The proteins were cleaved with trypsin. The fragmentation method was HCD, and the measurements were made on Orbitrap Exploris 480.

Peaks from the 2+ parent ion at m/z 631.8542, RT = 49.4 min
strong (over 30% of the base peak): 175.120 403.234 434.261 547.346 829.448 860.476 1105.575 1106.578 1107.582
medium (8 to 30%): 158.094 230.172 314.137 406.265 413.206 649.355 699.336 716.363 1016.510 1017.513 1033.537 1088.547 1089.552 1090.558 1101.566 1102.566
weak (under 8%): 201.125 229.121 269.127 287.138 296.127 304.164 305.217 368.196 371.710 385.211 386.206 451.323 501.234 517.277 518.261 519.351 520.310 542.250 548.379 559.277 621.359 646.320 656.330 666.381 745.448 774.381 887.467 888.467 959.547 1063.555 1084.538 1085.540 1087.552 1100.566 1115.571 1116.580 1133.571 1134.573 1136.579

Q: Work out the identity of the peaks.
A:
m/z 175.120: y1
m/z 304.164: y2
m/z 403.234: y3
m/z 518.261: y4
m/z 716.363: y6
m/z 829.448: y7
m/z 434.261: b1
m/z 547.346: b2
m/z 745.448: b4
m/z 860.476: b5
m/z 959.547: b6
m/z 158.094: y1-NH3
m/z 287.138: y2-NH3
m/z 386.206: y3-NH3
m/z 501.234: y4-NH3
m/z 699.336: y6-NH3
m/z 406.265: a1
m/z 519.351: a2
m/z 201.125: internal-VE-CO
m/z 229.121: internal-VE
m/z 296.127: internal-PTD-H2O
m/z 314.137: internal-PTD
m/z 413.206: internal-PTDV
m/z 542.250: internal-PTDVE
m/z 305.217: intact tag

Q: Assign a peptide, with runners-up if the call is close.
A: (tmtpro)-EIPTDVER - 0.99

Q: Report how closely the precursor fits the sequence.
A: Calculated m/z: 631.8492; error: +7.9 ppm.

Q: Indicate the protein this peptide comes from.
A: Biorientation of chromosomes in cell division protein 1-like 1 (Bod1l, E9Q6J5), residues 1448 to 1455.